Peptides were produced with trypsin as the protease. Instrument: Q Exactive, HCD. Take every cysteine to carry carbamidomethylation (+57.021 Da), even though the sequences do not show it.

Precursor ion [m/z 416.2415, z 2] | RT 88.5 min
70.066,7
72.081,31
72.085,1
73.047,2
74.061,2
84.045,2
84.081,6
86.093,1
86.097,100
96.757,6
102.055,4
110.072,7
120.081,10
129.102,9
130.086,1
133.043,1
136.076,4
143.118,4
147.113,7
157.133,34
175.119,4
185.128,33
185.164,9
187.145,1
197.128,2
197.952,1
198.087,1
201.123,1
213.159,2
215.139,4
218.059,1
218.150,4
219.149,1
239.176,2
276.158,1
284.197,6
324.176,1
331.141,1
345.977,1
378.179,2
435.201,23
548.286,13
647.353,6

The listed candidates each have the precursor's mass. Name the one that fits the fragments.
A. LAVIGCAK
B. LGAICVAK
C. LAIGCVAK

Candidate A: LAVIGCAK.

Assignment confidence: very strong
Peak annotations:
ion	m/z
V immonium	72.081
K-NH3 immonium	84.081
L/I immonium	86.097
y(1)-H2O	129.102
y(1)-NH3	130.086
C(cam) immonium	133.043
y(1)	147.113
a(2)	157.133
b(2)	185.128
internal VI-CO	185.164
y(2)-NH3	201.123
internal VI	213.159
internal GC	218.059
y(2)	218.150
b(3)	284.197
internal IGC	331.141
y(3)	378.179
y(4)	435.201
y(5)	548.286
y(6)	647.353